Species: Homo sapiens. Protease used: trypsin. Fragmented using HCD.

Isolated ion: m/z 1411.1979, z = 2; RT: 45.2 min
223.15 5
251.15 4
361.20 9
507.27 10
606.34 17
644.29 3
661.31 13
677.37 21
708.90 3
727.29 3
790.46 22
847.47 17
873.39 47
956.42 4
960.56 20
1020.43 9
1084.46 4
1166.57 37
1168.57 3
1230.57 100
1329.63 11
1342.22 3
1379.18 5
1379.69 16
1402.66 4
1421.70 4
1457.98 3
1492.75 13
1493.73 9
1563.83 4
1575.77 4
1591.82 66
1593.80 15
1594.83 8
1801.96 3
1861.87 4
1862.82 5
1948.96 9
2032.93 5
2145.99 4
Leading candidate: HIQQVALGISENMAVPLM(+15.99)PDQQEEK 99%
Modifications: oxidation on M18
Chemical formula: C120H197N33O41S2
Backbone bonds with an ion: 12 of 24
Fragment annotation:
223.15 5 a2
251.15 4 b2
361.20 9 b3-H2O
507.27 10 b4
606.34 17 b5
644.29 3 y5-NH3
661.31 13 y5
677.37 21 b6
708.90 3 ?
727.29 3 ?
790.46 22 b7
847.47 17 b8
873.39 47 y7
956.42 4 y8-CH4SO
960.56 20 b9
1020.43 9 y8
1084.46 4 ?
1166.57 37 y10-CH4SO
1168.57 3 ?
1230.57 100 y10
1329.63 11 y11
1342.22 3 ?
1379.18 5 ?
1379.69 16 ?
1402.66 4 ?
1421.70 4 ?
1457.98 3 ?
1492.75 13 b14
1493.73 9 ?
1563.83 4 a15
1575.77 4 ?
1591.82 66 b15
1593.80 15 ?
1594.83 8 ?
1801.96 3 b17
1861.87 4 ?
1862.82 5 ?
1948.96 9 ?
2032.93 5 ?
2145.99 4 ?